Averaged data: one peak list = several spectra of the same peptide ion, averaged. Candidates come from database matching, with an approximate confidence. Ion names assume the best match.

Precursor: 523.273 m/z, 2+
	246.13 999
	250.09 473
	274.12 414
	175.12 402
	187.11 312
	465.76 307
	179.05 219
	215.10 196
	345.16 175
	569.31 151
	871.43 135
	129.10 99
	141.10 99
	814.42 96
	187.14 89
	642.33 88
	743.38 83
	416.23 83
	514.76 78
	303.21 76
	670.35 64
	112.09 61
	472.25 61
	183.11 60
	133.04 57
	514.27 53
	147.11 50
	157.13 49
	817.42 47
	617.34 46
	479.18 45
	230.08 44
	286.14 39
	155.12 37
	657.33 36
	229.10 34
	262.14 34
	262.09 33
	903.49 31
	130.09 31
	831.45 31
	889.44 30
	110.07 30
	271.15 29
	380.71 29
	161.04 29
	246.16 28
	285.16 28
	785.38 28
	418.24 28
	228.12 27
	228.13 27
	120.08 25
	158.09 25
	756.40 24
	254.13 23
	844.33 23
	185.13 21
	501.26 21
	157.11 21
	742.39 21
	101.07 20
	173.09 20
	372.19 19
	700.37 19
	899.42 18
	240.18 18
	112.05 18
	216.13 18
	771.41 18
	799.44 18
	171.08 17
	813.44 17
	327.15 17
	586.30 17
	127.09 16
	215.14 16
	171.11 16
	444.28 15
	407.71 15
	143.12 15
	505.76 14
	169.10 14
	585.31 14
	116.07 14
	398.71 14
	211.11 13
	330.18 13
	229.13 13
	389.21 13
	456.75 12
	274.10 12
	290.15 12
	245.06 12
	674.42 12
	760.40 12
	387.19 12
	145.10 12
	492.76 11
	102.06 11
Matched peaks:
175.12 → y1 +R
290.15 → y2 +D
389.21 → y3 +V
330.18 → y6^2 +GGR
760.40 → y7 +T
380.71 → y7^2
831.45 → y8 +A
416.23 → y8^2
465.76 → y9^2 +V
215.10 → b2 +DV
286.14 → b3 +A
387.19 → b4 +T
657.33 → b7 +GGR
756.40 → b8 +V
871.43 → b9 +D
157.11 → y1-18
158.09 → y1-17
585.31 → y5-17
642.33 → y6-17
742.39 → y7-18
743.38 → y7-17
813.44 → y8-18
814.42 → y8-17
407.71 → y8-17^2
456.75 → y9-18^2
187.11 → a2
514.27 → prec-18^2
514.76 → prec-17^2
271.15 → internal GGR
372.19 → internal TGGR
112.09 → imm. R-17
Best candidate: DVATGGRVDR
Confidence: high
PTMs: none; Chemical formula: C41H72N16O16; Calculated mass: 1044.5312 Da; Explained intensity: 35%; Stretches of unproven order: G5-R7

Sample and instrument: The sample under study is from Escherichia coli. The method of fragmentation was HCD.